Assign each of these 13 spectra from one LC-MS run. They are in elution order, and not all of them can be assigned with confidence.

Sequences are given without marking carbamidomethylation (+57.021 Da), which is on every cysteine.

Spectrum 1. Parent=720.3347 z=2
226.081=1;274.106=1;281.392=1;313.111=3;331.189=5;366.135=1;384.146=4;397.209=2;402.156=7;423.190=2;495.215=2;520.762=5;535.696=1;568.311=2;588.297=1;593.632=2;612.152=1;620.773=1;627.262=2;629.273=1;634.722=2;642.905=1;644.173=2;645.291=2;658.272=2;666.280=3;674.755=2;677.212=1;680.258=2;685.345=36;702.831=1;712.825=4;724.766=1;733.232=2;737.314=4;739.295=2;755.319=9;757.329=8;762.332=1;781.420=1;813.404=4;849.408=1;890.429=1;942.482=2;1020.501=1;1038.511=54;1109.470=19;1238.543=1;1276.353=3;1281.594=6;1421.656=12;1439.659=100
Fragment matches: 331.19 (y3+ +PSK), 588.30 (y5+ +EQ), 685.35 (y6+ +P), 813.40 (y7+ +Q), 1038.51 (y9+ +PQ), 1281.59 (y12+ +GDA), 402.16 (b5+), 627.26 (b7+ +PQ), 755.32 (b8+ +Q), 1109.47 (b11+ +PEQ), 1020.50 (y9-H2O+), 313.11 (b4-H2O+), 384.15 (b5-H2O+), 737.31 (b8-H2O+), 1439.66 (prec+)
Peptide call: SAGDAPQQPEQPSK (highly likely, 90%)
Share of listed intensity explained: 76%
From protein: Probable aspartate--tRNA ligase, cytoplasmic (PDIGIT_LOCUS10912, A0A9W4UML4)
Position in protein: 70-83
Termini: one end was not made by the enzyme

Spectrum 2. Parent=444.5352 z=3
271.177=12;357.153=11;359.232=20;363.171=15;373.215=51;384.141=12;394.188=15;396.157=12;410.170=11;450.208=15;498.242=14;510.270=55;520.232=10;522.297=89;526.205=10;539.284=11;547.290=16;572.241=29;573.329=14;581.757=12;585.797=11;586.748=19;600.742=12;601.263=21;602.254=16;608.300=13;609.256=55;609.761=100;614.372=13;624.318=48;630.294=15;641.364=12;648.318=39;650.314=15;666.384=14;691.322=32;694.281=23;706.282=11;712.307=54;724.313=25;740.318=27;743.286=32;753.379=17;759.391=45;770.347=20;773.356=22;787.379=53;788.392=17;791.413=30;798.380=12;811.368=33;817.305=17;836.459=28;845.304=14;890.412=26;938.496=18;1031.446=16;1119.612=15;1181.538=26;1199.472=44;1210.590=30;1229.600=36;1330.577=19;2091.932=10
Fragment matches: 373.22 (y3+ +PTR), 510.27 (y4+ +H), 624.32 (y5+ +N), 787.38 (y6+ +Y), 394.19 (y6++), 1031.45 (y8+ +DE), 609.26 (y10++ +GE), 770.35 (y6-NH3+), 572.24 (y9-NH3++), 600.74 (y10-NH3++), 526.21 (b5-H2O+), 450.21 (internal-NHPT), 609.76 (y10++ M+1)
Peptide call: LGEDEYNHPTR via the M+1 peak (almost certain, 99%)
Share of listed intensity explained: 30%
From protein: Peptide hydrolase (PDIGIT_LOCUS10627, A0A9W4UK89)
Position in protein: 76-86

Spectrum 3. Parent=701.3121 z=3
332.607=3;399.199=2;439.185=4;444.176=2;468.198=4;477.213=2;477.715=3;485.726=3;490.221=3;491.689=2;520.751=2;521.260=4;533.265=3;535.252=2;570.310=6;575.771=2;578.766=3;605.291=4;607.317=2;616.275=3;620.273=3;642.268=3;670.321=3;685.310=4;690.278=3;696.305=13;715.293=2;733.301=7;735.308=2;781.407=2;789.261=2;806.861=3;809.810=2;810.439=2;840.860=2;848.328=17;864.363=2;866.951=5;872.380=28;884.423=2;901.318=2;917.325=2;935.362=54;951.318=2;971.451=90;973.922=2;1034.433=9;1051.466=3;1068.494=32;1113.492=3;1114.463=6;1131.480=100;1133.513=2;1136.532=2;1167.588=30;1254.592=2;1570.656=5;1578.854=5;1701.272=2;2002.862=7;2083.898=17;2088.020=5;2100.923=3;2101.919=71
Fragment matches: 490.22 (y4+), 733.30 (y6+ +NE), 848.33 (y7+ +D), 935.36 (y8+ +S), 1034.43 (y9+ +V), 1131.48 (y10+ +P), 2002.86 (y18+), 533.27 (b5+), 670.32 (b6+ +H), 872.38 (b8+ +SD), 971.45 (b9+ +V), 1068.49 (b10+ +P), 1167.59 (b11+ +V), 1254.59 (b12+ +S), 685.31 (b13++ +D), 806.86 (b15++ +NE), 864.36 (b16++ +D), 715.29 (y6-H2O+), 1113.49 (y10-H2O+), 1114.46 (y10-NH3+), 477.21 (b9-H2O++), 477.72 (b9-NH3++), 1051.47 (b10-NH3+), 575.77 (b11-NH3++), 2101.92 (prec+), 642.27 (internal-PVSDNE)
Peptide call: VGNYVHSDVPVSDNEDNNK (almost certain, 99%)
Share of listed intensity explained: 78%
From protein: serine--tRNA ligase (PDIGIT_LOCUS6371, A0A9W4XIY0)
Position in protein: 108-126
Termini: one end was not made by the enzyme

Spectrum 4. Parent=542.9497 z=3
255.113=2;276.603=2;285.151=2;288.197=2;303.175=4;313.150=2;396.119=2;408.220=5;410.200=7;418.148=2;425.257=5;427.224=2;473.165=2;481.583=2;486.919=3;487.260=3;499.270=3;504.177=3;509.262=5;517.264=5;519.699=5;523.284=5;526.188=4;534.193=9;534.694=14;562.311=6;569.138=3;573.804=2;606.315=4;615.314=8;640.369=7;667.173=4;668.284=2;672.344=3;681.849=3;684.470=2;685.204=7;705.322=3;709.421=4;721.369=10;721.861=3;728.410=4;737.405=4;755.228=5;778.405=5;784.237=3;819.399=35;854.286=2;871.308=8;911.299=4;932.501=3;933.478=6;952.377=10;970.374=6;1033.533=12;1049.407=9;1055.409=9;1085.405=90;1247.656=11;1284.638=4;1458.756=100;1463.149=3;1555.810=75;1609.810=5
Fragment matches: 288.20 (y2+ +IR), 425.26 (y3+ +H), 562.31 (y4+ +H), 819.40 (y6+ +PC), 410.20 (y6++), 932.50 (y7+ +I), 1033.53 (y8+ +T), 517.26 (y8++), 573.80 (y9++ +I), 1247.66 (y10+ +T), 1458.76 (y12+ +PN), 486.92 (y12+++), 1555.81 (y13+ +P), 778.41 (y13++), 705.32 (y5-NH3+), 672.34 (y11-H2O++), 721.37 (y12-NH3++), 313.15 (internal-PNT), 523.28 (internal-PPNTI)
Peptide call: APPNTITIPCHHIR (almost certain, 99%)
Share of listed intensity explained: 50%
From protein: Translation initiation factor 5A-like N-terminal domain-containing protein (PDIGIT_LOCUS13997, A0A9W4UTE0)
Position in protein: 370-383
Termini: one end was not made by the enzyme

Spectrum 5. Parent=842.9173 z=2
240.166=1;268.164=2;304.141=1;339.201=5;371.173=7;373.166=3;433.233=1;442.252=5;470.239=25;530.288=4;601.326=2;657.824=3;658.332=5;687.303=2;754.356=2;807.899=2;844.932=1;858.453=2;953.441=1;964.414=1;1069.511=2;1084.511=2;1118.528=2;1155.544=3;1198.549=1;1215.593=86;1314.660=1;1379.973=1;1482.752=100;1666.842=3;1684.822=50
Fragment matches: 433.23 (y4+), 530.29 (y5+ +P), 601.33 (y6+ +A), 1118.53 (y11+), 1215.59 (y12+ +P), 1314.66 (y13+ +V), 657.82 (y13++), 1482.75 (y15+ +PA), 371.17 (b4+), 470.24 (b5+ +V), 1084.51 (b11+), 1155.54 (b12+ +A), 1198.55 (y12-NH3+), 1684.82 (prec+), 268.16 (internal-PAV)
Peptide call: AMPAVPSSSQQAPSQAK (highly likely, 90%)
Share of listed intensity explained: 88%
From protein: Uncharacterized protein (PDIGIT_LOCUS8828, A0A9W4UK71)
Position in protein: 322-338
Termini: one end was not made by the enzyme

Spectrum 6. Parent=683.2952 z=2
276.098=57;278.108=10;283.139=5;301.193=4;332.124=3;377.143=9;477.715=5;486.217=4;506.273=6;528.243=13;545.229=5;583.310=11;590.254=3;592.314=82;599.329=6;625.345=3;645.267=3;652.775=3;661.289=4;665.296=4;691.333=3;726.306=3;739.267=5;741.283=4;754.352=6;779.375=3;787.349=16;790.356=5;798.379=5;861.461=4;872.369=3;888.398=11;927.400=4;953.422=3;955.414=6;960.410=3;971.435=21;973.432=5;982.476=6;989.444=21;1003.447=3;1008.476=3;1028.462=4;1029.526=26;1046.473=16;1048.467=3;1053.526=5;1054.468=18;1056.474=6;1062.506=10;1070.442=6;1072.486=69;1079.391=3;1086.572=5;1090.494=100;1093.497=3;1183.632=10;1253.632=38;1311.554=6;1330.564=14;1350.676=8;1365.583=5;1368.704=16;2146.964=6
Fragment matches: 276.10 (y2+ +PC), 377.14 (y3+ +T), 739.27 (y6+ +CTT), 528.24 (b4+), 787.35 (b6+ +VC), 888.40 (b7+ +T), 989.44 (b8+ +T), 1090.49 (b9+ +T), 971.44 (b8-H2O+), 486.22 (b8-H2O++), 1072.49 (b9-H2O+), 1365.58 (prec+)
Peptide call: YHVQVCTTTPC (almost certain, 99%)
Share of listed intensity explained: 44%
From protein: Uncharacterized protein (PDIGIT_LOCUS8130, A0A9W4UGS7)
Position in protein: 131-141
Termini: one end was not made by the enzyme

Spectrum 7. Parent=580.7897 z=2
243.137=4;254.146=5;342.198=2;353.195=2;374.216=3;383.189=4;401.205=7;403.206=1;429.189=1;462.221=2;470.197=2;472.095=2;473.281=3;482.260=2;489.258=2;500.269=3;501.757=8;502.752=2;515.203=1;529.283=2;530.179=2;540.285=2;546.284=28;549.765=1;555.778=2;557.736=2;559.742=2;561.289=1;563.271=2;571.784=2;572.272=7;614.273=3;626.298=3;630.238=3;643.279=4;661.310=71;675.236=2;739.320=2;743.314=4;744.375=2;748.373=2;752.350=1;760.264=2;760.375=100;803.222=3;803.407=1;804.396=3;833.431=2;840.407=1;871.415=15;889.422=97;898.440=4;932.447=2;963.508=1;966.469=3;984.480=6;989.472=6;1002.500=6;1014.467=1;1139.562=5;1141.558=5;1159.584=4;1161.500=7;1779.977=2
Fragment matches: 489.26 (y4+), 546.28 (y5+ +G), 661.31 (y6+ +D), 760.38 (y7+ +V), 889.42 (y8+ +E), 1002.50 (y9+ +I), 501.76 (y9++), 401.21 (b4+), 500.27 (b5+ +V), 1014.47 (b10+), 871.42 (y8-H2O+), 984.48 (y9-H2O+), 254.15 (b3-H2O+), 383.19 (b4-H2O+), 482.26 (b5-H2O+), 571.78 (prec-H2O++), 572.27 (prec-NH3++), 342.20 (internal-IEV)
Peptide call: GTIEVDGN[Deamidated]NLK (about even, 60%); or GTIEVDGNN[Deamidated]LK (less likely, 35%)
Too few site-determining ions to place the modification firmly.
From protein: Glyceraldehyde-3-phosphate dehydrogenase (PDIGIT_LOCUS4176, A0A9W4U990)
Position in protein: 57-67

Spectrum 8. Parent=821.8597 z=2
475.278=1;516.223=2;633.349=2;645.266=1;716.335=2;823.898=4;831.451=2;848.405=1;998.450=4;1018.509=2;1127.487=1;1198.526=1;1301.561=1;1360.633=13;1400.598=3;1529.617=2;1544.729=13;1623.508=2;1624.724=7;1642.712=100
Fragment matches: 475.28 (y5+), 633.35 (y7+ +SA), 831.45 (y9+ +PT), 998.45 (y10+ +S[Phospho]), 1127.49 (y11+ +E), 1198.53 (y12+ +A), 1400.60 (y14+ +DS), 1529.62 (y15+ +E), 516.22 (b5+), 645.27 (b6+ +E), 716.34 (y15-H3PO4++), 1642.71 (prec+)
Peptide call: IEDSAES[Phospho]PTSAGLSAK (highly likely, 90%)
Share of listed intensity explained: 74%
From protein: Extragenic suppressor of kinetochore protein 1 (PDIGIT_LOCUS3482, A0A9W4XJ64)
Position in protein: 545-560

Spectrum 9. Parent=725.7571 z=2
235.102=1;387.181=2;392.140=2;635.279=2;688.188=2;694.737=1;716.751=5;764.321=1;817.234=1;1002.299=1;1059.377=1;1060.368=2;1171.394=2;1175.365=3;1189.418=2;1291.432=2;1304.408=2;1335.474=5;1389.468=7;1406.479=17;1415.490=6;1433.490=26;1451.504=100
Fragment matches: 635.28 (y5+), 764.32 (y6+ +E), 1059.38 (y8+ +LE[Cation:Fe]), 1335.47 (y10+ +FE), 392.14 (b3+ +DFE), 1175.37 (b9+), 1304.41 (b10+ +E), 387.18 (y3-H2O+), 1171.39 (y9-NH3+), 716.75 (prec-H2O++)
Peptide call: DFELEETEEEK with an iron(III) ion in place of three protons (+52.911 Da) (unlocalised) (about even, 40%)

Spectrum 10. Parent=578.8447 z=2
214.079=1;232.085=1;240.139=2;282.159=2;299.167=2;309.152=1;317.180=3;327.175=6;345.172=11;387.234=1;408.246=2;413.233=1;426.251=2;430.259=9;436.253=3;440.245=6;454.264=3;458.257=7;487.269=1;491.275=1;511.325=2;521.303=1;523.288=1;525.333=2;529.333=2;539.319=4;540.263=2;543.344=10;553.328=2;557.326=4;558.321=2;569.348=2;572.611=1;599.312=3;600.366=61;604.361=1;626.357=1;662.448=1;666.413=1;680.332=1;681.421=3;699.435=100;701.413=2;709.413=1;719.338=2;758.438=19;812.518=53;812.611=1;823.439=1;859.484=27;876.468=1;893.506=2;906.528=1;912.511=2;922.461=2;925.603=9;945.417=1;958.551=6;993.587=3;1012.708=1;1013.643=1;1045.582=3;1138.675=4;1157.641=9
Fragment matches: 543.34 (y5+), 600.37 (y6+ +G), 699.44 (y7+ +V), 812.52 (y8+ +I), 925.60 (y9+ +L), 345.17 (b4+), 458.26 (b5+ +I), 557.33 (b6+ +V), 525.33 (y5-H2O+), 681.42 (y7-H2O+), 214.08 (b3-H2O+), 440.25 (b5-H2O+), 539.32 (b6-H2O+), 893.51 (b10-H2O+), 317.18 (a4+), 430.26 (a5+), 529.33 (a6+)
Peptide call: SGSLIVGPSIVK (highly likely, 90%)
Share of listed intensity explained: 68%
From protein: Uncharacterized protein (PDIGIT_LOCUS10217, A0A9W4UKR6)
Position in protein: 107-118
Termini: one end was not made by the enzyme

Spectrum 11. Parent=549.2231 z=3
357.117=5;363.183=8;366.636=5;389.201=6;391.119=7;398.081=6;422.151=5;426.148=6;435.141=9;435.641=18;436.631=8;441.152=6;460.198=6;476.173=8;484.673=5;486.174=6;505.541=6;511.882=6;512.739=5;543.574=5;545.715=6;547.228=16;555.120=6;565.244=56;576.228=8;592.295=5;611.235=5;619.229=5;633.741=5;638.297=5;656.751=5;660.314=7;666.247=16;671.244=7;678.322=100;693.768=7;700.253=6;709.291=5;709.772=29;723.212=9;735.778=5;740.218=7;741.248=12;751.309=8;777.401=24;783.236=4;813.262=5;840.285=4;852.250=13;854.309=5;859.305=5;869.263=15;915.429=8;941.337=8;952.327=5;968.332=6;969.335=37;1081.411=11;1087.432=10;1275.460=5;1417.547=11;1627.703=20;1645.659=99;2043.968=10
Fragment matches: 363.18 (y3+ +SEK), 565.24 (y5+ +SD), 678.32 (y6+ +L), 777.40 (y7+ +V), 389.20 (y7++), 1417.55 (y12+), 869.26 (b7+), 435.14 (b7++), 968.33 (b8+ +V), 484.67 (b8++), 1081.41 (b9+ +L), 460.20 (y4-H2O+), 547.23 (y5-H2O+), 660.31 (y6-H2O+), 941.34 (y8-H2O+), 656.75 (y11-H2O++), 1645.66 (prec+)
Peptide call: DLSHAYEVLSDSEK, carrying an iron(III) ion in place of three protons (+52.911 Da) at an undetermined site (about even, 40%)

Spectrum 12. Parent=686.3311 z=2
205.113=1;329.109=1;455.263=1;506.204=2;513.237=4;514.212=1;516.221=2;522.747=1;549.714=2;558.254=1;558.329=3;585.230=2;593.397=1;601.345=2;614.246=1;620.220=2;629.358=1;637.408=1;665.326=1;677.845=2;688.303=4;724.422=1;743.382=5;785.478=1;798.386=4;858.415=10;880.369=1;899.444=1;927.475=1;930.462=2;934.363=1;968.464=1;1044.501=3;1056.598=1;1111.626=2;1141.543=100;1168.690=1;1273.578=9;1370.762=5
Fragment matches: 743.38 (y7+), 858.42 (y8+ +D), 1044.50 (y9+ +W), 522.75 (y9++), 1141.54 (y10+ +P), 585.23 (internal-PWDDA)
Peptide call: VMPWDDAPEALK (more likely than not, 70%)

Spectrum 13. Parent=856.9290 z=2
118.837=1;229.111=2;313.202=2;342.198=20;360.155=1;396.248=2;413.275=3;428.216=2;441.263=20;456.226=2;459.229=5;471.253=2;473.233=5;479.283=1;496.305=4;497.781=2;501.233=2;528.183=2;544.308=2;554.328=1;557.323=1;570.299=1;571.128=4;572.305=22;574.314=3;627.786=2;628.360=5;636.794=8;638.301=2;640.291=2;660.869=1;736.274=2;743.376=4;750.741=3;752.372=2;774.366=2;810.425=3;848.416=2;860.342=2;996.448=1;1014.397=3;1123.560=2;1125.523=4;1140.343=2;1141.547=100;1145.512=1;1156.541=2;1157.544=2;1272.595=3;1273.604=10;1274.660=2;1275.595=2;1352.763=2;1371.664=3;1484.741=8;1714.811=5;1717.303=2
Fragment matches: 557.32 (y5+), 628.36 (y6+ +A), 743.38 (y7+ +D), 1141.55 (y10+ +PWD), 1272.60 (y11+ +M), 636.79 (y11++), 1371.66 (y12+ +V), 1484.74 (y13+ +L), 342.20 (b3+ +VEL), 441.26 (b4+ +V), 572.31 (b5+ +M), 1156.54 (b10+), 1123.56 (y10-H2O+), 627.79 (y11-H2O++), 413.28 (a4+), 544.31 (a5+), 848.42 (prec-NH3++), 1157.54 (b10+ M+1)
Peptide call: VELVMPWDDAPEALK (highly likely, 90%)
Share of listed intensity explained: 68%
From protein: Pyruvate decarboxylase (PDIGIT_LOCUS11556, A0A9W4UQC2)
Position in protein: 549-563
Termini: one end was not made by the enzyme

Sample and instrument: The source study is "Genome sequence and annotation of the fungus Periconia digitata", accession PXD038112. Taxonomy: Periconia digitata. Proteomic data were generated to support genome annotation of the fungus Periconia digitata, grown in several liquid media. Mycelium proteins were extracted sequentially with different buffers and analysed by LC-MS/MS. Conditions of this sample: strain: Y3 (CNCM I-4278); material: mycelium. The digesting enzyme was trypsin. MS used: timsTOF Pro.